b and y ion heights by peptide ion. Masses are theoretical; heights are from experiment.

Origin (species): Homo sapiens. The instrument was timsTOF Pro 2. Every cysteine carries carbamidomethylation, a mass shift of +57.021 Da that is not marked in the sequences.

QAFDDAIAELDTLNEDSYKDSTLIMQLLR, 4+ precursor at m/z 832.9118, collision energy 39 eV
* 288.203;67.7 <y2>
* 347.171;73.8 <b3>
* 401.287;100.0 <y3>
* 529.346;60.0 <y4>
* 577.225;18.5 <b5>
* 648.262;67.7 <b6>
* 660.386;84.6 <y5>
* 761.346;35.4 <b7>
* 773.470;67.7 <y6>
* 832.384;18.5 <b8>
* 961.426;16.9 <b9>
* 963.485;41.5 <y16²⁺>
* 1020.028;47.7 <y17²⁺>
* 1070.551;33.8 <y18²⁺>
* 1074.634;15.4 <y9>
* 1128.065;38.5 <y19²⁺>
* 1189.661;18.5 <y10>
* 1249.128;30.8 <y21²⁺>
* 1284.647;20.0 <y22²⁺>
* 1317.756;47.7 <y11>
* 1567.851;16.9 <y13>
* 1646.754;16.9 <b15>

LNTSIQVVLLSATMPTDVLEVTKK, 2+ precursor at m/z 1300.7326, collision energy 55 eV
* 604.366;71.4 <y5>
* 756.425;66.7 <b7>
* 855.493;50.0 <b8>
* 1081.662;26.2 <b10>
* 1129.646;23.8 <y10>
* 1168.694;31.0 <b11>
* 1361.734;76.2 <y12>
* 1432.772;23.8 <y13>
* 1471.819;76.2 <b14>
* 1519.804;57.1 <y14>
* 1632.888;100.0 <y15>

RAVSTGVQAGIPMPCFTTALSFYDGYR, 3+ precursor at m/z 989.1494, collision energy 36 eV
* 327.214;47.3 <b3>
* 395.204;34.4 <y3>
* 400.225;29.8 <b8²⁺>
* 414.246;8.4 <b4>
* 435.743;52.7 <b9²⁺>
* 464.254;80.2 <b10²⁺>
* 510.231;47.3 <y4>
* 515.294;22.1 <b5>
* 520.796;88.5 <b11²⁺>
* 546.261;95.4 <y9²⁺>
* 569.322;48.9 <b12²⁺>
* 572.315;66.4 <b6>
* 634.843;26.7 <b13²⁺>
* 647.309;7.6 <y11²⁺>
* 671.383;38.2 <b7>
* 673.294;38.9 <y5>
* 683.369;15.3 <b14²⁺>
* 763.384;9.2 <b15²⁺>
* 799.442;44.3 <b8>
* 820.362;40.5 <y6>
* 836.919;41.2 <b16²⁺>
* 849.385;97.7 <y14²⁺>
* 870.479;26.7 <b9>
* 887.442;19.1 <b17²⁺>
* 907.394;72.5 <y7>
* 914.905;37.4 <y15²⁺>
* 927.501;56.5 <b10>
* 937.966;38.9 <b18²⁺>
* 963.432;100.0 <y16²⁺>
* 973.485;38.9 <b19²⁺>
* 1020.479;45.8 <y8>
* 1030.027;62.6 <b20²⁺>
* 1040.585;81.7 <b11>
* 1048.484;19.1 <y18²⁺>
* 1073.543;23.7 <b21²⁺>
* 1091.516;42.7 <y9>
* 1192.563;24.4 <y10>
* 1197.567;42.7 <y21²⁺>
* 1228.609;40.5 <b23²⁺>
* 1268.678;37.4 <b13>
* 1286.122;35.1 <b24²⁺>
* 1293.611;19.1 <y11>
* 1320.117;38.2 <y24²⁺>
* 1396.165;32.1 <b26²⁺>
* 1525.761;10.7 <b15>
* 1697.763;42.7 <y14>

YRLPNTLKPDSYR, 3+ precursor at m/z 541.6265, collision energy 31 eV
* 265.658;16.0 <b4²⁺>
* 319.151;12.8 <y5²⁺>
* 320.172;10.8 <b2>
* 338.182;7.3 <y2>
* 373.203;17.2 <b6²⁺>
* 383.198;29.7 <y6²⁺>
* 425.214;37.6 <y3>
* 433.256;18.7 <b3>
* 540.241;11.4 <y4>
* 542.319;3.8 <b9²⁺>
* 547.285;28.0 <y9²⁺>
* 637.294;100.0 <y5>
* 644.352;16.9 <b5>
* 652.354;21.0 <y11²⁺>
* 730.404;26.8 <y12²⁺>
* 745.399;18.1 <b6>
* 765.389;7.0 <y6>
* 858.483;17.2 <b7>
* 986.578;14.3 <b8>
* 1093.564;2.9 <y9>

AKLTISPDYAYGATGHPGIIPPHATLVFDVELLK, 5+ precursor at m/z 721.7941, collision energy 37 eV
* 301.200;48.2 <y5²⁺>
* 313.223;70.6 <b3>
* 373.281;35.3 <y3>
* 414.271;44.7 <b4>
* 502.324;71.8 <y4>
* 527.355;47.1 <b5>
* 530.787;20.0 <b10²⁺>
* 614.387;76.5 <b6>
* 676.348;51.8 <b13²⁺>
* 716.419;100.0 <y6>
* 741.422;35.3 <y13²⁺>
* 789.948;76.5 <y14²⁺>
* 826.467;91.7 <b8>
* 863.487;11.8 <y7>
* 962.556;55.3 <y8>
* 980.069;44.7 <y18²⁺>
* 989.530;70.6 <b9>
* 1048.599;14.1 <y19²⁺>
* 1062.560;11.8 <b21²⁺>
* 1075.640;49.4 <y9>
* 1127.633;34.1 <y21²⁺>
* 1176.688;24.7 <y10>
* 1191.663;12.9 <y23²⁺>
* 1247.725;51.8 <y11>
* 1308.713;48.2 <y25²⁺>
* 1481.836;14.1 <y13>
* 1578.889;48.2 <y14>

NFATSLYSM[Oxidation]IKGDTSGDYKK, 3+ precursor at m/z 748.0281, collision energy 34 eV
* 262.119;66.7 <b2>
* 275.208;68.6 <y2>
* 333.156;38.2 <b3>
* 434.203;47.1 <b4>
* 438.271;47.1 <y3>
* 610.320;30.4 <y5>
* 679.835;24.5 <y12²⁺>
* 697.352;55.9 <y6>
* 723.351;46.1 <y13²⁺>
* 798.399;72.6 <y7>
* 804.882;96.1 <y14²⁺>
* 861.424;45.1 <y15²⁺>
* 904.940;60.8 <y16²⁺>
* 955.464;45.1 <y17²⁺>
* 970.448;27.4 <y9>
* 990.983;77.4 <y18²⁺>
* 1098.543;68.6 <y10>
* 1211.627;100.0 <y11>

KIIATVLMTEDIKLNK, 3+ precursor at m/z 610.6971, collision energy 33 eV
* 355.270;81.3 <b3>
* 374.240;66.7 <y3>
* 502.335;52.0 <y4>
* 615.419;54.7 <y5>
* 626.424;100.0 <b6>
* 730.446;33.3 <y6>
* 739.508;13.3 <b7>
* 859.488;77.3 <y7>
* 870.548;13.3 <b8>
* 960.536;40.0 <y8>
* 971.596;13.3 <b9>
* 1091.577;14.7 <y9>

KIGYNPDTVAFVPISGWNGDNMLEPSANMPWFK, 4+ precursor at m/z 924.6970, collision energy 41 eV
* 289.160;61.9 <y4²⁺>
* 294.181;34.5 <y2>
* 462.271;50.0 <b4>
* 480.261;28.6 <y3>
* 494.759;51.2 <b9²⁺>
* 530.277;11.9 <b10²⁺>
* 539.263;94.0 <y9²⁺>
* 576.314;61.9 <b5>
* 577.313;13.1 <y4>
* 603.811;26.2 <b11²⁺>
* 708.354;50.0 <y5>
* 889.441;34.5 <b8>
* 893.434;25.0 <y7>
* 980.466;11.9 <y8>
* 988.510;86.9 <b9>
* 1047.464;25.0 <y18²⁺>
* 1059.547;64.3 <b10>
* 1077.519;26.2 <y9>
* 1196.048;100.0 <y21²⁺>
* 1206.561;29.8 <y10>
* 1206.615;81.0 <b11>
* 1245.610;11.9 <b23²⁺>
* 1305.684;76.2 <b12>
* 1319.645;38.1 <y11>
* 1602.853;25.0 <b15>

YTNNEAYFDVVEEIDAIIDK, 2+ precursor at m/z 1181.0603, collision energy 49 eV
* 375.224;35.6 <y3>
* 488.308;16.9 <y4>
* 493.204;23.7 <b4>
* 559.345;40.7 <y5>
* 622.247;93.2 <b5>
* 674.372;94.9 <y6>
* 693.284;50.8 <b6>
* 856.347;16.9 <b7>
* 916.499;98.3 <y8>
* 1003.416;74.6 <b8>
* 1316.579;100.0 <b11>
* 1505.773;35.6 <y13>

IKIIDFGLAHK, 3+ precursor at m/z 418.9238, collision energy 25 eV
* 234.650;100.0 <y4²⁺>
* 284.172;51.6 <y2>
* 355.209;57.0 <y3>
* 355.270;68.8 <b3>
* 468.293;26.9 <y4>
* 507.293;45.2 <y9²⁺>
* 525.314;65.6 <y5>
* 583.381;25.8 <b5>
* 672.383;30.1 <y6>
* 787.471;50.5 <b7>
* 900.494;47.3 <y8>

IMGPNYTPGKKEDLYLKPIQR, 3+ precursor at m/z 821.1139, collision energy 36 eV
* 515.824;36.9 <y8²⁺>
* 754.493;15.4 <y6>
* 874.413;100.0 <b8>
* 893.515;36.9 <y15²⁺>
* 917.557;58.4 <y7>
* 1080.594;16.9 <y18²⁺>
* 1109.105;84.6 <y19²⁺>